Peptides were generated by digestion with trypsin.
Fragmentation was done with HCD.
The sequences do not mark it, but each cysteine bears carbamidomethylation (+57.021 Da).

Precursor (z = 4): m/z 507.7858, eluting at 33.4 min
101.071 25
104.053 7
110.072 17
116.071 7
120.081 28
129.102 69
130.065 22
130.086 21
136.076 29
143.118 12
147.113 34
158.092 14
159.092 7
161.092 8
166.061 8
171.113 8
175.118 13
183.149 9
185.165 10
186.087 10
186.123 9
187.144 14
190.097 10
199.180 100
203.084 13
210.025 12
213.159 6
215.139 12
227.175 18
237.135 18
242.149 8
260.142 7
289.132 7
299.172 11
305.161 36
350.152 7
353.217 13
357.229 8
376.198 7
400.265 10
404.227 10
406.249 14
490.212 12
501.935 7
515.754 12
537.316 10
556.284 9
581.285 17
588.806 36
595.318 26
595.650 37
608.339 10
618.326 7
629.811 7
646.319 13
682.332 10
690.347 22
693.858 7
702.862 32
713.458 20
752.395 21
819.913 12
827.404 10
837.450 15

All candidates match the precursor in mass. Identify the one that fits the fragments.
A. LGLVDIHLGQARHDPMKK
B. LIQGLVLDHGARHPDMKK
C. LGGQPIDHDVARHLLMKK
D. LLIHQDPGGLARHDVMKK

B
Count the b and y ions that match: 4 for A, 10 for B, 3 for C and 3 for D.

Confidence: very strong, 99%
Annotation: 199.180 -> a2 | 129.102 -> y1-H2O | 588.806 -> y10^2 | 147.113 -> y1 | 702.862 -> y12^2 | 101.071 -> imm(Q) | 130.086 -> y1-NH3 | 752.395 -> y13^2 | 227.175 -> b2 | 110.072 -> imm(H) | 837.450 -> y15^2 | 406.249 -> y3 | 646.319 -> y11^2 | 299.172 -> int IQG | 618.326 -> y5 | 501.935 -> y13^3 | 693.858 -> y12-H2O^2 | 104.053 -> imm(M)